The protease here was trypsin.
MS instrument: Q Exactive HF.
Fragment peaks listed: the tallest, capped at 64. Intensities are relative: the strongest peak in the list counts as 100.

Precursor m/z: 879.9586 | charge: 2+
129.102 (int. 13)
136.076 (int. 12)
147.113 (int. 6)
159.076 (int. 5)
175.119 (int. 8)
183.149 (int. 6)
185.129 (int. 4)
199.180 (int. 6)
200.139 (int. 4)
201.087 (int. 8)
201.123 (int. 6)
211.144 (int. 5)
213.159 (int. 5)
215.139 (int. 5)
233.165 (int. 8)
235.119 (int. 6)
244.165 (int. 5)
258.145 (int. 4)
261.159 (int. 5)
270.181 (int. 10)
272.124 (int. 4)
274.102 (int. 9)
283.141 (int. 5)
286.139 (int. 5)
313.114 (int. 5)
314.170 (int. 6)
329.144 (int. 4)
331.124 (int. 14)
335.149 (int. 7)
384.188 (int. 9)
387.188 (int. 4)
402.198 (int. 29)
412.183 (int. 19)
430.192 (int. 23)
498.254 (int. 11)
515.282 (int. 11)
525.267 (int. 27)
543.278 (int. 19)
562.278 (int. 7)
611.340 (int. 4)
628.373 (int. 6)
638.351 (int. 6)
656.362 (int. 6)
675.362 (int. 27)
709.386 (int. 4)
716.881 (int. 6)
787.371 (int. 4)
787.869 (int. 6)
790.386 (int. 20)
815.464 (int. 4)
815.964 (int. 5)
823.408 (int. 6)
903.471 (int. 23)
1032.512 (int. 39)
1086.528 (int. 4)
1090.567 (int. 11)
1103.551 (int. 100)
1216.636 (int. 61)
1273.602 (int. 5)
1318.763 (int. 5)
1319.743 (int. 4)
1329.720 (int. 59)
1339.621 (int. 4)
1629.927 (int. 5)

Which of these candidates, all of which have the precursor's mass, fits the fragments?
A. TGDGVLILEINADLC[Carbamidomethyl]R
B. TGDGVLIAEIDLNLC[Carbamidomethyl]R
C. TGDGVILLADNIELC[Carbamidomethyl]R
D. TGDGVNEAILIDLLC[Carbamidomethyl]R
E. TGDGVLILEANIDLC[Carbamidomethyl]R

Answer B: TGDGVLIAEIDLNLC[Carbamidomethyl]R.

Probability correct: 0.99
Fragment annotation: 1103.551 y9+, 1216.636 y10+, 1329.720 y11+, 1032.512 y8+, 402.198 a5+, 675.362 y5+, 525.267 b6-H2O+, 430.192 b5+, 903.471 y7+, 790.386 y6+, 543.278 b6+, 412.183 b5-H2O+, 331.124 b4+, 515.282 a6+, 270.181 internal GVL, 274.102 b3+, 201.087 internal AE, 175.119 y1+, 562.278 y4+, 335.149 y2+, 638.351 b7-H2O+, 656.362 b7+, 314.170 internal IAE, 213.159 internal VL, 159.076 b2+, 313.114 b4-H2O+, 272.124 internal DGV, 1086.528 y9-NH3+, 709.386 b8-H2O+, 185.129 internal IA, 329.144 internal GDGV